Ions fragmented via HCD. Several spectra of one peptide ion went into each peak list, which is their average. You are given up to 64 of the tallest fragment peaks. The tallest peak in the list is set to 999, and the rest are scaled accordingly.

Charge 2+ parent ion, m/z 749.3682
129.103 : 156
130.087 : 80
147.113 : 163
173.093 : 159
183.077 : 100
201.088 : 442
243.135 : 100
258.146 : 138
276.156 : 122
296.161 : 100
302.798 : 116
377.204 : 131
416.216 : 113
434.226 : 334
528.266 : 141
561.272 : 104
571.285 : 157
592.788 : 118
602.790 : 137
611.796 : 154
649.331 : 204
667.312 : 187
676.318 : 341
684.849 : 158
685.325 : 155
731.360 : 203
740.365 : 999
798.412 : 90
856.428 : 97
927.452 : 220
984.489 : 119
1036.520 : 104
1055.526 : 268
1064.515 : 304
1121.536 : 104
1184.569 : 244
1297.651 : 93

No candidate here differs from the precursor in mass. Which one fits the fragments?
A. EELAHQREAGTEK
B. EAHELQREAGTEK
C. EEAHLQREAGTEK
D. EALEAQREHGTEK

D
Number of matched b and y ions: 12 for A, 13 for B, 10 for C and 22 for D.

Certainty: very strong
Peak annotations: p-H2O²⁺ 740.365 | b2 201.088 | b12²⁺ 676.318 | y4 434.226 | b9 1064.515 | y9 1055.526 | y10 1184.569 | b8 927.452 | y11²⁺ 649.331 | b12-H2O²⁺ 667.312 | y1 147.113 | a2 173.093 | y12²⁺ 684.849 | y5 571.285 | y1-H2O 129.103 | b11²⁺ 611.796 | y9²⁺ 528.266 | y2-H2O 258.146 | b11-H2O²⁺ 602.790 | y3 377.204 | y2 276.156 | y8 984.489 | y10²⁺ 592.788 | y4-H2O 416.216 | a9 1036.520 | b10 1121.536 | b10²⁺ 561.272 | internal LE 243.135 | b2-H2O 183.077 | b3-H2O 296.161 | y7 856.428 | y11 1297.651 | b7 798.412 | y1-NH3 130.087